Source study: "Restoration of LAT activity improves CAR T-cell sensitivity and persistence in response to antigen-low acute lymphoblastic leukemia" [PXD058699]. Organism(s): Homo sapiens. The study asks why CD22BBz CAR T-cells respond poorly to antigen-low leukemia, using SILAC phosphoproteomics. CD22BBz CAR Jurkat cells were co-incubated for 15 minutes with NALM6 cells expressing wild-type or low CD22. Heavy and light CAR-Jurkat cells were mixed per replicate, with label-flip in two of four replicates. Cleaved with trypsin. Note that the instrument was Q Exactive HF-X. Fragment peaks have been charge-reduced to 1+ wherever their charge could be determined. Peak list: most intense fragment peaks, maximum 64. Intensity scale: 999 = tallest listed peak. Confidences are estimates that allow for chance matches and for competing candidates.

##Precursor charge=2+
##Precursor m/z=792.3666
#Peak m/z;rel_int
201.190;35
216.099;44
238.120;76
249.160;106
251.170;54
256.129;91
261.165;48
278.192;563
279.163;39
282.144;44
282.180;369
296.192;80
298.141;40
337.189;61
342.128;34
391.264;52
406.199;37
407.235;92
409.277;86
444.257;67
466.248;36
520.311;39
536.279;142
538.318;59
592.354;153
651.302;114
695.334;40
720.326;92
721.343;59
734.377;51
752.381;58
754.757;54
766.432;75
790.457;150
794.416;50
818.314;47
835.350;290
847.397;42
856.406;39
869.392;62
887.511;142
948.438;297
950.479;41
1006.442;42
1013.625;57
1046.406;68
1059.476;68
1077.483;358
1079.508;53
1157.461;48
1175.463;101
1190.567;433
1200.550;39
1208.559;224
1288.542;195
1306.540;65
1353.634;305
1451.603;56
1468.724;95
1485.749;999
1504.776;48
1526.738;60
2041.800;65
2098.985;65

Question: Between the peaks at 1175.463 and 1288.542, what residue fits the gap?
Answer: A gap of 113.079 fits leucine or isoleucine (L/I), residue mass 113.084.

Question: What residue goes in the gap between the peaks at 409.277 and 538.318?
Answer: Subtraction gives 129.041, which matches the residue mass of glutamate (E) (129.043).

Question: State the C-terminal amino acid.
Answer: Arginine [R].

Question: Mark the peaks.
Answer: {"278.192": "y2", "407.235": "y3", "536.279": "y4", "651.302": "y5", "818.314": "y6", "1046.406": "y8", "1175.463": "y9", "1288.542": "y10", "1451.603": "y11", "296.192": "b2", "409.277": "b3", "538.318": "b4", "766.432": "b6", "1306.540": "b10", "261.165": "y2-NH3", "720.326": "y6-H3PO4", "835.350": "y7-H3PO4", "948.438": "y8-H3PO4", "1077.483": "y9-H3PO4", "1157.461": "y9-H2O", "1190.567": "y10-H3PO4", "1353.634": "y11-H3PO4", "279.163": "b2-NH3", "391.264": "b3-H2O", "520.311": "b4-H2O", "950.479": "b8-H3PO4", "1079.508": "b9-H3PO4", "1208.559": "b10-H3PO4", "406.199": "int YIE"}

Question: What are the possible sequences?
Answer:
1) K(+4.03)YIEIDS(+79.97)DEEPR(+6.02)	99%

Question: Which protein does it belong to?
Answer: Protein SDA1 homolog (SDAD1, Q9NVU7), residues 579 to 590.

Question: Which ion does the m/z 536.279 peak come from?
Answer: m/z 536.279 is assigned as y4, that is, the last 4 residues (EEPR), charge 1+.

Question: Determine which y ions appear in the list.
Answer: y2, y3, y4, y5, y6, y8, y9, y10 and y11.

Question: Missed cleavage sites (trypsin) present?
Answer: None were missed.